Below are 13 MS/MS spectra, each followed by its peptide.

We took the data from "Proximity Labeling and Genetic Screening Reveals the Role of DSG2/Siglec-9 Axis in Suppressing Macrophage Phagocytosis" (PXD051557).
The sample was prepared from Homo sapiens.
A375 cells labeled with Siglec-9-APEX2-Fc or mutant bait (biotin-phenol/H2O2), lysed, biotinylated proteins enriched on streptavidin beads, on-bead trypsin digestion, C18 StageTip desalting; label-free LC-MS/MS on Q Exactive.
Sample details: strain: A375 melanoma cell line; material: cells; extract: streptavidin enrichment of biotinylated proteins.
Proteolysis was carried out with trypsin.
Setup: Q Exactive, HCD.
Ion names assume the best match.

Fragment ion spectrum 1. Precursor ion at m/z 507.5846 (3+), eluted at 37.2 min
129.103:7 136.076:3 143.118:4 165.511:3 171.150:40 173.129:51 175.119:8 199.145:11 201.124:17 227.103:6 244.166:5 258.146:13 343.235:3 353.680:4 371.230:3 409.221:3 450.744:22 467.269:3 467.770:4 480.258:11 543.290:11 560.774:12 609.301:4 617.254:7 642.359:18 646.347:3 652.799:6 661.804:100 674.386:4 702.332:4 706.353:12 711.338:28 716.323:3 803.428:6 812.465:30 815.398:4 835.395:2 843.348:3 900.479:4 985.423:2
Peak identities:
ion	m/z
y1	175.119
y3	409.221
y4	480.258
y5	609.301
y6	706.353
y6²⁺	353.680
y7	835.395
y9²⁺	560.774
y11²⁺	661.804
y12²⁺	711.338
b2	199.145
b7	815.398
y11-H2O²⁺	652.799
y12-H2O²⁺	702.332
a2	171.150
internal EP	227.103
immonium Y	136.076
Suggested sequence: VVSDREEPEAAYR
Confidence in the match: near certain, 99%
Chemical formula: C64H101N19O24
Measured neutral mass: 1519.732 Da
Order not shown by the fragments: S3-D4, R5-E6, A11-Y12

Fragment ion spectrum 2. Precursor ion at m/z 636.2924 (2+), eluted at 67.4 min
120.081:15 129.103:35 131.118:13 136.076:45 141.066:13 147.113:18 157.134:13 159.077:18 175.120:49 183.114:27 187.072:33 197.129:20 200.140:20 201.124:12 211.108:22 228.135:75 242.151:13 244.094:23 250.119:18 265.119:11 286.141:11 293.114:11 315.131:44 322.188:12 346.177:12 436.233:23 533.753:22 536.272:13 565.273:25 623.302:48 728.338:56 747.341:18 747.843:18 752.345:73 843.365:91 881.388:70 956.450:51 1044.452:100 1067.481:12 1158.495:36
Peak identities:
ion	m/z
y1	175.120
y4	536.272
y5	623.302
y6	752.345
y7	881.388
y8	1044.452
y9	1158.495
b2	228.135
b2-NH3	211.108
a2	200.140
internal YE-CO	265.119
internal YE	293.114
immonium Y	136.076
Suggested sequence: INYEESMMVR
Confidence in the match: near certain, 99%
Chemical formula: C53H86N14O18S2
Measured neutral mass: 1270.570 Da
Order not shown by the fragments: M7-V9

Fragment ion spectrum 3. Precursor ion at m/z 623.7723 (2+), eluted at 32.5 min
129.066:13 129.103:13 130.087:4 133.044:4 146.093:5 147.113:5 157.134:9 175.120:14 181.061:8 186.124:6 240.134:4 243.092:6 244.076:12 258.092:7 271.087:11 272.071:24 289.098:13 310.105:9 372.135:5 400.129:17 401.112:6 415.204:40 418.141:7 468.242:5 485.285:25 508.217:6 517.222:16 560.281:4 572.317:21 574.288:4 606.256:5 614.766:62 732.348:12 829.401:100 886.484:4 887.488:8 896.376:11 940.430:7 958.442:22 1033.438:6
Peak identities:
ion	m/z
y1	175.120
y4	485.285
y5	572.317
y6	732.348
y7	829.401
y7²⁺	415.204
y8	958.442
b2	289.098
b3	418.141
y8-H2O	940.430
b2-H2O	271.087
b2-NH3	272.071
b3-H2O	400.129
b3-NH3	401.112
prec-H2O²⁺	614.766
internal PC[+57.0215]	258.092
immonium C(cam)	133.044
Suggested sequence: QC[+57.0215]EPC[+57.0215]SPNVR
Confidence in the match: near certain, 99%
Chemical formula: C48H79N17O18S2
Measured neutral mass: 1245.530 Da
Order not shown by the fragments: Q1-C2, P7-V9

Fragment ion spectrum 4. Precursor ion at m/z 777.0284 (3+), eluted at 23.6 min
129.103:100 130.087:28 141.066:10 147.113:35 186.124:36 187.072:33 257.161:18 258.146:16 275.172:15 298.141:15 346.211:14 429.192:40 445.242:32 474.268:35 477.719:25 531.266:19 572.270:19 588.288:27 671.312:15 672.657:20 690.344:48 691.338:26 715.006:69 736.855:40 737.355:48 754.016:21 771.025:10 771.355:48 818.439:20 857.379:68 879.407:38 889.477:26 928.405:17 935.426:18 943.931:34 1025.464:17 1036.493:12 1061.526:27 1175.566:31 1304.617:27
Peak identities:
ion	m/z
y1	147.113
y2	275.172
y3	346.211
y4	474.268
y6	690.344
y7	818.439
y8	889.477
y8²⁺	445.242
y10	1061.526
y10²⁺	531.266
y11	1175.566
y11²⁺	588.288
y12	1304.617
y14²⁺	736.855
y17²⁺	879.407
y18²⁺	943.931
y20²⁺	1036.493
y21³⁺	715.006
b2	187.072
b6	572.270
b9	857.379
b9²⁺	429.192
b10²⁺	477.719
b11	1025.464
b19²⁺	928.405
y1-H2O	129.103
y1-NH3	130.087
y2-H2O	257.161
y2-NH3	258.146
prec-H2O³⁺	771.025
prec-NH3³⁺	771.355
internal GK	186.124
internal PAE	298.141
y14²⁺ iso1	737.355
Suggested sequence: ADAGKEGNNPAENGDAKTDQAQK
Confidence in the match: near certain, 99%
Chemical formula: C92H149N31O40
Measured neutral mass: 2328.063 Da
Order not shown by the fragments: A1-D2, G4-K5, G7-N9, G14-D15, T18-D19

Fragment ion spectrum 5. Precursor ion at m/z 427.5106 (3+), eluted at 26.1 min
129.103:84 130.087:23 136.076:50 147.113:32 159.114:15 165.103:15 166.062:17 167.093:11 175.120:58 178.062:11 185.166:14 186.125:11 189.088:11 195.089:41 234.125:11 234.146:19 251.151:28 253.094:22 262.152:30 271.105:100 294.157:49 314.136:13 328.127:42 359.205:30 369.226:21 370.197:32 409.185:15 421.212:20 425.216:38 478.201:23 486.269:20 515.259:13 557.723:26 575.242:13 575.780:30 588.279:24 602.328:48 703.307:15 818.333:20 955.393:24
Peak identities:
ion	m/z
y1	175.120
y2	262.152
y3	425.216
y4	588.279
y5	703.307
y6	818.333
y7	955.393
y7²⁺	478.201
y9²⁺	575.242
immonium Y	136.076
Suggested sequence: MGHHDDYYSR
Confidence in the match: near certain, 99%
Chemical formula: C54H73N17O18S
Measured neutral mass: 1279.510 Da
Order not shown by the fragments: G2-H3

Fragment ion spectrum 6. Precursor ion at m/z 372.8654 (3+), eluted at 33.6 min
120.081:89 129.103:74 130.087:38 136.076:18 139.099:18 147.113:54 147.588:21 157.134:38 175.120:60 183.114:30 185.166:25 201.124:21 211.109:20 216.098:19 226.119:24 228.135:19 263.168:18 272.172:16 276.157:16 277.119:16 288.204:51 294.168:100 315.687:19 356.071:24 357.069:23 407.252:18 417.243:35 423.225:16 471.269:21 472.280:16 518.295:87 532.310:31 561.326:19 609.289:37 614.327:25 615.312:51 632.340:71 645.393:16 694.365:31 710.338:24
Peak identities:
ion	m/z
y1	147.113
y2	276.157
y3	423.225
y5	609.289
y6	710.338
b2	294.168
b2²⁺	147.588
b3	407.252
b6	694.365
y1-H2O	129.103
y1-NH3	130.087
immonium F	120.081
Suggested sequence: RHLTGEFEK
Confidence in the match: near certain, 99%
Chemical formula: C49H77N15O15
Measured neutral mass: 1115.574 Da
Order not shown by the fragments: R1-H2, G5-E6

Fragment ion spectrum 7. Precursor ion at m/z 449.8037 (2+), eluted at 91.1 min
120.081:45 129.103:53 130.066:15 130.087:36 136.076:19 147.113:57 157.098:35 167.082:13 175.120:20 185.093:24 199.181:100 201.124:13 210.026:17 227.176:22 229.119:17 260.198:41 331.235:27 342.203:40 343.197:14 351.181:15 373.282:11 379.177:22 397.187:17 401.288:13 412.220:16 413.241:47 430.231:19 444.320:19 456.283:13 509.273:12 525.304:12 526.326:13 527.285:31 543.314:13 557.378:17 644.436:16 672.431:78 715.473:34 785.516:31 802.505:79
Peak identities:
ion	m/z
y1	147.113
y2	260.198
y3	373.282
b2	229.119
b3	342.203
b4	413.241
b5	526.326
y1-H2O	129.103
y1-NH3	130.087
a2	201.124
Suggested sequence: DIIALLLK
Confidence in the match: near certain, 99%
Chemical formula: C43H79N9O11
Measured neutral mass: 897.593 Da
Order not shown by the fragments: D1-I2

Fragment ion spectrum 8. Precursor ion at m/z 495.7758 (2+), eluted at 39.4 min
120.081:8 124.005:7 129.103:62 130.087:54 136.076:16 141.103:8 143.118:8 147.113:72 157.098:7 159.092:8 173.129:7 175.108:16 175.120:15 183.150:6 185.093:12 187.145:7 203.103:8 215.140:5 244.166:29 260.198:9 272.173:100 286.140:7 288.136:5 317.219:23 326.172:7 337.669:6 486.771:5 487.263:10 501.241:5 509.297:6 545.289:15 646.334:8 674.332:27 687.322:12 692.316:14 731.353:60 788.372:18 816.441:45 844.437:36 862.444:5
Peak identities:
ion	m/z
y1	147.113
y2	260.198
y3	317.219
b5	545.289
b6	674.332
b6²⁺	337.669
b7	731.353
b8	844.437
y1-H2O	129.103
y1-NH3	130.087
a6	646.334
a8	816.441
prec-H2O²⁺	486.771
prec-NH3²⁺	487.263
internal VEG	286.140
Suggested sequence: RGMTVEGLK
Confidence in the match: near certain, 99%
Chemical formula: C41H75N13O13S
Measured neutral mass: 989.537 Da
Order not shown by the fragments: R1-V5

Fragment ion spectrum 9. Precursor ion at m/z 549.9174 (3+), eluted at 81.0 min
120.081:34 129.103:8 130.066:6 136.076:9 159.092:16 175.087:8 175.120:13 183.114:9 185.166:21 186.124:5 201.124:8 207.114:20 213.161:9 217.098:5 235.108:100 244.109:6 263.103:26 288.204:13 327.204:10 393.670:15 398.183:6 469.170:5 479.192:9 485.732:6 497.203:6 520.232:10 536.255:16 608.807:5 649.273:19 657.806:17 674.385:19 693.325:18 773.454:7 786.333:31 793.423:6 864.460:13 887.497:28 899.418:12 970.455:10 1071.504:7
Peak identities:
ion	m/z
y1	175.120
y4	520.232
y5	649.273
y6	786.333
y6²⁺	393.670
y7	899.418
y8	970.455
y8²⁺	485.732
y9	1071.504
y9²⁺	536.255
y11²⁺	657.806
y12²⁺	693.325
b2	263.103
a2	235.108
internal GW	244.109
immonium F	120.081
immonium W	159.092
Suggested sequence: DFAGWTALHEAC[+57.0215]NR
Confidence in the match: near certain, 99%
Chemical formula: C71H102N22O22S
Measured neutral mass: 1646.730 Da
Order not shown by the fragments: D1-F2, G4-W5, A11-N13

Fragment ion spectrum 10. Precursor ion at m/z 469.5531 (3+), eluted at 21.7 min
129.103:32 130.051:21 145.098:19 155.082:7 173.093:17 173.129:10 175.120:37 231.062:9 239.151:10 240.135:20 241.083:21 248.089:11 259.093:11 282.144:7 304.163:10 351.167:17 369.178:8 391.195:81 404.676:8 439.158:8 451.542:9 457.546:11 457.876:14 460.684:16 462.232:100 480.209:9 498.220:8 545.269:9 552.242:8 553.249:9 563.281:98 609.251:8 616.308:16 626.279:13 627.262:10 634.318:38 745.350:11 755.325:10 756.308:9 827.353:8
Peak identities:
ion	m/z
y1	175.120
y2	304.163
y3	391.195
y4	462.232
y5	563.281
y5²⁺	282.144
y6	634.318
y5-H2O	545.269
y6-H2O	616.308
y7-H2O	745.350
b2-H2O	239.151
b2-NH3	240.135
b3-NH3	369.178
b4-NH3	498.220
b5-H2O	626.279
b5-NH3	627.262
b6-H2O	755.325
b6-NH3	756.308
b7-NH3	827.353
internal AT-CO	145.098
internal AT-H2O	155.082
internal AT	173.093
internal EE-H2O	241.083
internal EE	259.093
Suggested sequence: QKEEEEATASER
Confidence in the match: near certain, 99%
Chemical formula: C55H91N17O26
Measured neutral mass: 1405.637 Da
Order not shown by the fragments: Q1-E6

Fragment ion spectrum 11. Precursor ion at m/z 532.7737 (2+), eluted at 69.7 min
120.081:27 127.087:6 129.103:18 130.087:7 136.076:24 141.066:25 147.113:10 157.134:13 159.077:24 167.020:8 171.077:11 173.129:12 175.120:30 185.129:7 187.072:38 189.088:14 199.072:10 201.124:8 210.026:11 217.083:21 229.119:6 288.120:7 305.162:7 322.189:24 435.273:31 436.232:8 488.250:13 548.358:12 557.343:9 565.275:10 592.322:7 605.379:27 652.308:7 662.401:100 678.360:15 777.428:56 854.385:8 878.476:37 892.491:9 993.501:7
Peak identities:
ion	m/z
y1	175.120
y2	322.189
y3	435.273
y4	548.358
y5	605.379
y6	662.401
y7	777.428
y8	878.476
y9	993.501
b2	187.072
b3	288.120
y2-NH3	305.162
y9-H2O²⁺	488.250
a2	159.077
internal DT-CO	189.088
internal DT-H2O	199.072
internal DT	217.083
immonium F	120.081
Suggested sequence: ADTDGGLIFR
Confidence in the match: near certain, 99%
Chemical formula: C46H73N13O16
Measured neutral mass: 1063.533 Da
Order not shown by the fragments: none

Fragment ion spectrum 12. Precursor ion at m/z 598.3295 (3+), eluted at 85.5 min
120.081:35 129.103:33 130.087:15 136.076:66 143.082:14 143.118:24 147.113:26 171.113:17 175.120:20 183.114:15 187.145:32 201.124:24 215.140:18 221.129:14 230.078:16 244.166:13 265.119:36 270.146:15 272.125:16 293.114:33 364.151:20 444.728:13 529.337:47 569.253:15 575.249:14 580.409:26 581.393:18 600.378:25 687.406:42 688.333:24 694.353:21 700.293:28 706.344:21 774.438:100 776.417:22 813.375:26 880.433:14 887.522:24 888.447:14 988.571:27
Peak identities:
ion	m/z
y1	147.113
y5	529.337
y6	600.378
y7	687.406
y8	774.438
y9	887.522
y10	988.571
b2	293.114
b3	364.151
b7	706.344
y1-H2O	129.103
y1-NH3	130.087
b6-H2O	575.249
b7-H2O	688.333
b9-H2O	888.447
a2	265.119
internal AA	143.082
internal VT-H2O	183.114
internal TL-CO	187.145
internal VT	201.124
internal TL	215.140
internal APT	270.146
internal EAA	272.125
immonium Y	136.076
Suggested sequence: YEAAGTLVTLSSAPTAIK
Confidence in the match: near certain, 99%
Chemical formula: C80H133N19O27
Measured neutral mass: 1791.967 Da
Order not shown by the fragments: Y1-E2, A4-L7, P14-I17

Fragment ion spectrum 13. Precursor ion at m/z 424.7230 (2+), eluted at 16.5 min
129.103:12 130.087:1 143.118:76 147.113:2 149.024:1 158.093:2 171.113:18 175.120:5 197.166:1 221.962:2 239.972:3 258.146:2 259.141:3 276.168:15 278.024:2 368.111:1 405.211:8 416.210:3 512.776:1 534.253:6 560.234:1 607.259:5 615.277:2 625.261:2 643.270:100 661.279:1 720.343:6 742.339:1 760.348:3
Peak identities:
ion	m/z
y1	147.113
y6	720.343
b2	258.146
y1-H2O	129.103
y1-NH3	130.087
prec-NH3²⁺	416.210
Suggested sequence: KEEVSEK
Confidence in the match: very likely, 90%
Chemical formula: C35H61N9O15
Measured neutral mass: 847.431 Da
Order not shown by the fragments: E3-E6